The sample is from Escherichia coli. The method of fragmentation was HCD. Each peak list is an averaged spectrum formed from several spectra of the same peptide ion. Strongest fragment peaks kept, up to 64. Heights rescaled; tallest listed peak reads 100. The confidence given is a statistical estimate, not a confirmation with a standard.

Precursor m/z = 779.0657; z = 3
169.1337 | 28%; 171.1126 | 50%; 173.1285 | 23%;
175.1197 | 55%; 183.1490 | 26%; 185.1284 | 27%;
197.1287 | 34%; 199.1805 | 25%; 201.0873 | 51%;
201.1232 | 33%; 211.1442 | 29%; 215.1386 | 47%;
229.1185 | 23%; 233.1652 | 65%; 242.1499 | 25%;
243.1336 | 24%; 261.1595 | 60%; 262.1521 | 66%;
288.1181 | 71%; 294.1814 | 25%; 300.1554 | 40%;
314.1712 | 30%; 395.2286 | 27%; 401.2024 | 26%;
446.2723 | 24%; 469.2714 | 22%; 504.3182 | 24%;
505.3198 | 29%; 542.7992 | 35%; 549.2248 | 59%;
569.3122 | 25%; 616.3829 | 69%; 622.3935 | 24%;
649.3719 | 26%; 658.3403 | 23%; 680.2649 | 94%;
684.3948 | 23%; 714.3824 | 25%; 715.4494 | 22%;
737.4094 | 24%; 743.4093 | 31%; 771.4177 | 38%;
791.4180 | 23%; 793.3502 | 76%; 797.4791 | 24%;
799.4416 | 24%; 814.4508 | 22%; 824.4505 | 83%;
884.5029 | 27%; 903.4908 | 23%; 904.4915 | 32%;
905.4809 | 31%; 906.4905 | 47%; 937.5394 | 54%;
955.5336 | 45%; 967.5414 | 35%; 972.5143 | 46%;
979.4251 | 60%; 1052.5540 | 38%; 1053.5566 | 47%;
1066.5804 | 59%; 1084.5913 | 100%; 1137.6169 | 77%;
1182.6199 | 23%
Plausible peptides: {"LKTPADIMPLYLWLMGDDSR": "90%"}
Chemical formula: C106H167N25O30S2
Theoretical neutral mass: 2334.1752 Da
Source protein: Uncharacterized oxidoreductase YciK (yciK, P31808)
Protein positions: 214-233
Taxon: Escherichia coli
Peak identities: 680.2649 is y6; 793.3502 is y7; 262.1521 is y2; 979.4251 is y8; 549.2248 is y5; 175.1197 is y1; 967.5414 is b9